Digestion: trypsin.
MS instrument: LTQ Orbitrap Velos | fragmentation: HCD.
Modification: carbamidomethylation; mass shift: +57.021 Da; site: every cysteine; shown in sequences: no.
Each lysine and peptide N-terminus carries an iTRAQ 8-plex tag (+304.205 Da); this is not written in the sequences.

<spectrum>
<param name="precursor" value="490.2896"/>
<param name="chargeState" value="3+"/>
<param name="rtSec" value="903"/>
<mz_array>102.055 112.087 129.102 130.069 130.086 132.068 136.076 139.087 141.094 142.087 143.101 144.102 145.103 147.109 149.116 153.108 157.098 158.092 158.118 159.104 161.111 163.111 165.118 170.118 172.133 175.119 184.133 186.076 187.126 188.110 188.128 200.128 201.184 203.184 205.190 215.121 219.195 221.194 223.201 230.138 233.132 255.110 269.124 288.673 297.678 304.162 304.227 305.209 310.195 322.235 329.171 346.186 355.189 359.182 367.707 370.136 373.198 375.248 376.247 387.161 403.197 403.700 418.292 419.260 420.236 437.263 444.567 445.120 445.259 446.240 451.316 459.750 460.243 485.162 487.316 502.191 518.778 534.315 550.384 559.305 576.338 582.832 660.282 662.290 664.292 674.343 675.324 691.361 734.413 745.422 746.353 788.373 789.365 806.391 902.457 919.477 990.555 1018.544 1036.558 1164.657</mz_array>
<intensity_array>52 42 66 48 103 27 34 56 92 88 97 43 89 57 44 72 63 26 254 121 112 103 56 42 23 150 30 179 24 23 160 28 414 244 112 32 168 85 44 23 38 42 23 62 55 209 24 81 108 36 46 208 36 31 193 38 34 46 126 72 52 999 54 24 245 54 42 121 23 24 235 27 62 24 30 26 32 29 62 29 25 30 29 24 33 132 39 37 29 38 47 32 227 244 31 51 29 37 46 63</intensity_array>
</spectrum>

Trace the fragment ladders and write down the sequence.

With a charge of 3+, the precursor at m/z 490.2896 amounts to 1467.847 Da as a neutral molecule.

b-ion ladder, read starting at the N-terminus, from a single proton (1.007):
b1 420.236: +419.229 = D with the terminal +304.21
b2 576.338: +156.102 = R
b3 691.361: +115.023 = D
b4 806.391: +115.030 = D
b5 919.477: +113.086 = L/I
b6 1018.544: +99.067 = V
MH+ minus water minus the last b ion: 432.30 = K(+304.21)

DRDDIVK is the matched peptide, and its calculated mass is 1467.851 Da. Note that the steps do not separate L from I.

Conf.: confident
Ions assigned: 112.087 Imm-R-NH3 | 288.673 b2 2+ | 305.209 tag ion | 346.186 b3 2+ | 387.161 internal RDD | 403.700 b4 2+ | 420.236 b1 | 451.316 y1 | 460.243 b5 2+ | 550.384 y2 | 576.338 b2 | 674.343 b3-NH3 | 691.361 b3 | 789.365 b4-NH3 | 806.391 b4 | 902.457 b5-NH3 | 919.477 b5 | 990.555 a6 | 1018.544 b6